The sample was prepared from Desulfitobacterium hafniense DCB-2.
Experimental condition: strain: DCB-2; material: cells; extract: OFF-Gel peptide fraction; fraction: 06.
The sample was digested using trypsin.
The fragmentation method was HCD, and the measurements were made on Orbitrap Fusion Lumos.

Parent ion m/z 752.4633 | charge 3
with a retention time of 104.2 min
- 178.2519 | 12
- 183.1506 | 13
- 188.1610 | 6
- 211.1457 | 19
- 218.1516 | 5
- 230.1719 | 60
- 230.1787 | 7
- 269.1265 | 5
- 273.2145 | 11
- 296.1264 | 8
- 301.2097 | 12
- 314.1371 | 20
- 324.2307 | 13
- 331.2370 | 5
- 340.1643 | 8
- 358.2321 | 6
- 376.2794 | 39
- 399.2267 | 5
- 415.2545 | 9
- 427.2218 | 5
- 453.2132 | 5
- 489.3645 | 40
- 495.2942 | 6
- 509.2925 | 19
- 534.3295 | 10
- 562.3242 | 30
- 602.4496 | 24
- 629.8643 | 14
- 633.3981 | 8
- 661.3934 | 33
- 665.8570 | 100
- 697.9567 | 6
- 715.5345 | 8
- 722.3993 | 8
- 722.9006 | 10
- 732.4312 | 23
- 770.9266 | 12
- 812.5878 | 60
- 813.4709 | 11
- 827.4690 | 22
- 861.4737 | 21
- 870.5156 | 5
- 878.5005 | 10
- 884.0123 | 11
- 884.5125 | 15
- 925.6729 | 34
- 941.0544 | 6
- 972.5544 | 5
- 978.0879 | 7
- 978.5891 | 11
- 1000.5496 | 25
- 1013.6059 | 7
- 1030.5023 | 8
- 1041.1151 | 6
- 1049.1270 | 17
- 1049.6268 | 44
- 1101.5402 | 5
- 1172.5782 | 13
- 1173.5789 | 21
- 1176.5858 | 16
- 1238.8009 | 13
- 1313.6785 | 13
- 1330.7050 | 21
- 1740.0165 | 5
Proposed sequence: (tmt)-AGGFVAERPTDIPLILK(tmt)
How sure: high
Runners-up: none in contention
Mass error: +10.0 ppm
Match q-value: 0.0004
Observed mass: 2254.368 Da
Order taken from the database: P9-D11
Ions assigned: {"183.15": "internal-IP-CO", "211.15": "internal-IP", "230.17": "tag ion", "273.21": "a1", "296.13": "internal-PTD-H2O", "301.21": "b1", "314.14": "internal-PTD", "324.23": "internal-IPL", "358.23": "b2", "376.28": "y1", "415.25": "b3", "427.22": "internal-PTDI", "489.36": "y2", "509.29": "b8 2+", "534.33": "a4", "562.32": "b4", "602.45": "y3", "633.40": "a5", "661.39": "b5", "665.86": "b11 2+", "697.96": "y10 2+", "715.53": "y4", "722.40": "b12 2+", "722.90": "b12 2+ iso1", "732.43": "b6", "770.93": "b13 2+", "812.59": "y5", "827.47": "b14 2+", "861.47": "b7", "884.01": "b15 2+", "884.51": "b15 2+ iso1", "925.67": "y6", "978.09": "y16 2+", "978.59": "y16 2+ iso1", "1000.55": "b8-NH3", "1238.80": "y9", "1313.68": "b11-NH3", "1330.71": "b11"}